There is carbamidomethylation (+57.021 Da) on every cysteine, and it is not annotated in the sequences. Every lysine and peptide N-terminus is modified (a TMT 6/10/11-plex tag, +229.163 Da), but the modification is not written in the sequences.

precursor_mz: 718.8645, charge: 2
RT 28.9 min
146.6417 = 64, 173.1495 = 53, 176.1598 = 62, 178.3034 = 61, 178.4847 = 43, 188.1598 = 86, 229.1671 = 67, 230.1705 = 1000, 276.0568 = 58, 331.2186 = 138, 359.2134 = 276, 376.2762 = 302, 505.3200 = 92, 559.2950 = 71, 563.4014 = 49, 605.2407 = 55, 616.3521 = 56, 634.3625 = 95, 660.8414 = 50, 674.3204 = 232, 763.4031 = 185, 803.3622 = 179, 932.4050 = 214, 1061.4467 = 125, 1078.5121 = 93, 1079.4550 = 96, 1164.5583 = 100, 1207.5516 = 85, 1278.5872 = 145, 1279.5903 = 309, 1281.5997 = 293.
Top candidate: EAEDEEEK [very strong]
Modified residues: only the fixed ones; Formula: C54[13C]8H99N11[15N]2O25; Calculated monoisotopic mass: 1435.7084 Da; Mass error: +4.2 ppm; Intensity explained: 65%; Bonds covered: 6 of 7; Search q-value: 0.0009; Protein match: Translational activator of cytochrome c oxidase 1 (Taco1, Q8K0Z7); Location: 217-224; Observed mass: 1435.714 Da
Peak annotations:
whole tag: 230.1705
a1+: 331.2186
b1+: 359.2134
y1+: 376.2762
y2+: 505.3200
b3+: 559.2950
y3-H2O+: 616.3521
y3+: 634.3625
b4+: 674.3204
y4+: 763.4031
b5+: 803.3622
b6+: 932.4050
b7+: 1061.4467
y7+: 1078.5121

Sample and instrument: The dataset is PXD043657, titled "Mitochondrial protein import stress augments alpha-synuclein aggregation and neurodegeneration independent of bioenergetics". The material is from Mus musculus. Triton X-100 insoluble spinal cord fraction, EasyPep trypsin/Lys-C digestion, TMT labelling, pooled, high-pH reversed-phase fractionation into 8 fractions, 135 min nanoLC gradient, Orbitrap Fusion Lumos, MS2 at 50k resolution. Enzyme: trypsin. What were the spectra measured on? Orbitrap Fusion Lumos.